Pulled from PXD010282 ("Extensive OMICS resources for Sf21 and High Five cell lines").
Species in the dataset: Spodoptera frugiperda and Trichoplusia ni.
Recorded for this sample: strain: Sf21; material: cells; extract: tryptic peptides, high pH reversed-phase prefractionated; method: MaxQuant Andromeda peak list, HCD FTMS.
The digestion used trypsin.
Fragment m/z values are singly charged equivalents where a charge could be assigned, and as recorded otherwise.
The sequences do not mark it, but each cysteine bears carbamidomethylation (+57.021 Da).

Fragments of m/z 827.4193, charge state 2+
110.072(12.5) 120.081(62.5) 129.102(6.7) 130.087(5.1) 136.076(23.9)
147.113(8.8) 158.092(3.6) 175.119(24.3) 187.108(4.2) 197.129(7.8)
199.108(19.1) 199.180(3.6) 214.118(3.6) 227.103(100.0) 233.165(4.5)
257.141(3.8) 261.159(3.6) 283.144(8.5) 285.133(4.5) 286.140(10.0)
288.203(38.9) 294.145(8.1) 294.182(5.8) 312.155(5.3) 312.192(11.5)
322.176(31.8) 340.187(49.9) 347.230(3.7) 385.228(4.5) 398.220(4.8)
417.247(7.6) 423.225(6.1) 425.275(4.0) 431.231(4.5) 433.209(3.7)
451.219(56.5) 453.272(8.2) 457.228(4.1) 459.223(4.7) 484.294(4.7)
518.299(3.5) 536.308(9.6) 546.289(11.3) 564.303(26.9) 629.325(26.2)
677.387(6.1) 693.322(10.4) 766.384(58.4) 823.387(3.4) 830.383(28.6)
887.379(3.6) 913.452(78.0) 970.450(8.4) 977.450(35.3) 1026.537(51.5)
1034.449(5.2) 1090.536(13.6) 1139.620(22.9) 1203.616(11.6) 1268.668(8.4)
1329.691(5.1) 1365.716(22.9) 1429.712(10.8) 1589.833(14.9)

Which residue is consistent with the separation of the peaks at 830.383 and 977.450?
The gap equals 147.067 and corresponds to phenylalanine (F), which has a residue mass of 147.068.

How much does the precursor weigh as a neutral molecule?
Subtract 1.00728 from the m/z and multiply the result by 2: 1652.824 Da.

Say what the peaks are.
110.072 is imm(H), 120.081 is imm(F), 158.092 is y1-NH3, 175.119 is y1, 197.129 is a2, 288.203 is y2, 294.182 is a3, 322.176 is b3, 340.187 is internal LPE, 398.220 is internal LFH, 417.247 is y3, 423.225 is a4, 433.209 is b4-H2O, 451.219 is b4, 453.272 is internal LPEL, 536.308 is a5, 546.289 is y4, 564.303 is b5, 629.325 is y5-CH4SO, 677.387 is b6, 693.322 is y5, 766.384 is y6-CH4SO, 830.383 is y6, 913.452 is y7-CH4SO, 977.450 is y7, 1026.537 is y8-CH4SO, 1090.536 is y8, 1139.620 is y9-CH4SO, 1203.616 is y9, 1268.668 is y10-CH4SO, 1365.716 is y11-CH4SO, 1429.712 is y11

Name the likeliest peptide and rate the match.
(-17.03)-QLPELLFHM(+15.99)EELR
ID confidence: 99%